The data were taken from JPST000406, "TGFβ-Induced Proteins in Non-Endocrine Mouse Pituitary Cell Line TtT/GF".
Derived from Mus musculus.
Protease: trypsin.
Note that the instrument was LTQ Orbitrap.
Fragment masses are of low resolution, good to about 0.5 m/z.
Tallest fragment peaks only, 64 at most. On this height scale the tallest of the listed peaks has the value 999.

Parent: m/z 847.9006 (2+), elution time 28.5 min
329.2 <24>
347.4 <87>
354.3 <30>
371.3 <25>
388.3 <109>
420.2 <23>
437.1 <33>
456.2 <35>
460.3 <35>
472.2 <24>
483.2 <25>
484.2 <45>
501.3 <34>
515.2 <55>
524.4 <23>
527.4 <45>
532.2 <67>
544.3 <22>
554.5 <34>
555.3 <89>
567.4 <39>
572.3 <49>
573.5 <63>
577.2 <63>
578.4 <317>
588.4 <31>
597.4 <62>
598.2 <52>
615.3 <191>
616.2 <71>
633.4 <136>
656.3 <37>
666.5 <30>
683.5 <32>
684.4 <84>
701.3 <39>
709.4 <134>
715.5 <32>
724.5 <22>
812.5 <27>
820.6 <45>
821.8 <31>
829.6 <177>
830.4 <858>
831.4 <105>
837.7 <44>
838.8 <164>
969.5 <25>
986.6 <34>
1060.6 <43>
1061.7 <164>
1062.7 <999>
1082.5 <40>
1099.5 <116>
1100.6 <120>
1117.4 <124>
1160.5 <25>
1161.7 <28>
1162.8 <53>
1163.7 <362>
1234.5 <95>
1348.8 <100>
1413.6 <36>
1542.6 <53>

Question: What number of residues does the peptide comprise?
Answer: Residue count: 15.

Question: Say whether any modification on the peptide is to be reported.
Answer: Yes, list carbamidomethylation on C1 and a heavy SILAC label on K15.

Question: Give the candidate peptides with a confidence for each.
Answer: C[Carbamidomethyl]SVNATPQQMPQAEK[Label:13C(6)], probability 99%

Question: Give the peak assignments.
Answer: y9 1062.7; a8 830.4; y10 1163.7; y5 578.4; b6-H2O 615.3; p-H2O++ 838.8; b6 633.4; y6 709.4; b10 1117.4; b10-NH3 1100.6; b10-H2O 1099.5; y12 1348.8; y11 1234.5; b3 347.4; b5-NH3 515.2; b14 1542.6; b13 1413.6; b9 986.6; b9-NH3 969.5; b3-H2O 329.2; y13++ 724.5

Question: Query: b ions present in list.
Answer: b3, b6, b9, b10, b13 and b14.